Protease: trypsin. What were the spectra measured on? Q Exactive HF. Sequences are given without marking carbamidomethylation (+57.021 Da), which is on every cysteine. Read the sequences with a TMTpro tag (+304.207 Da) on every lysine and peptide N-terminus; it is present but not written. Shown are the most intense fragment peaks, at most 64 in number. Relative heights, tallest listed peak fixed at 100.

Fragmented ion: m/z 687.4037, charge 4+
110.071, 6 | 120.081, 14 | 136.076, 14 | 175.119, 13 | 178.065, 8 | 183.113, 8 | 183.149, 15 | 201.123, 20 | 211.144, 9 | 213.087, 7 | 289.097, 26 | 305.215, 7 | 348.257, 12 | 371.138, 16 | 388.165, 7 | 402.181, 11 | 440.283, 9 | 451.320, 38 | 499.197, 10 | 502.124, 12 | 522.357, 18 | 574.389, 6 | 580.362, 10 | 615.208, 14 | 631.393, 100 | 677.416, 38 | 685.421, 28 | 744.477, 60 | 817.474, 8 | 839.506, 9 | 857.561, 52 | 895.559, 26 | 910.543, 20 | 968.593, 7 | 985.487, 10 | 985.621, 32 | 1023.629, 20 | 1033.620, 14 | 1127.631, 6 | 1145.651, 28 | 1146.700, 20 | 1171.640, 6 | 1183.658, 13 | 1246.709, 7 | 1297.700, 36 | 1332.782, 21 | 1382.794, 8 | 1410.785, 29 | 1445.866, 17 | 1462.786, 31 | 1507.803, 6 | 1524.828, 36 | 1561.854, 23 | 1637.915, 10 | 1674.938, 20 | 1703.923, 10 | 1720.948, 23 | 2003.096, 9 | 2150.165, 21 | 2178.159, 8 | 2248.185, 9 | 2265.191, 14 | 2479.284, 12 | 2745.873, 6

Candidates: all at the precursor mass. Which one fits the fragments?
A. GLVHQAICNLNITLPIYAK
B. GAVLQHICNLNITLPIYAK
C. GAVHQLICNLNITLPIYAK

Which one? A, GLVHQAICNLNITLPIYAK.

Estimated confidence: high
Matched peaks:
451.320 → y1
522.357 → y2
685.421 → y3
895.559 → y5
574.389 → b3
839.506 → b5
910.543 → b6
1023.629 → b7
1183.658 → b8
1297.700 → b9
1410.785 → b10
1524.828 → b11
1637.915 → b12
1127.631 → y17-H2O^2
1507.803 → b11-NH3
1720.948 → b13-H2O
1382.794 → a10
388.165 → internal ICN
110.071 → imm H
136.076 → imm Y
305.215 → tag ion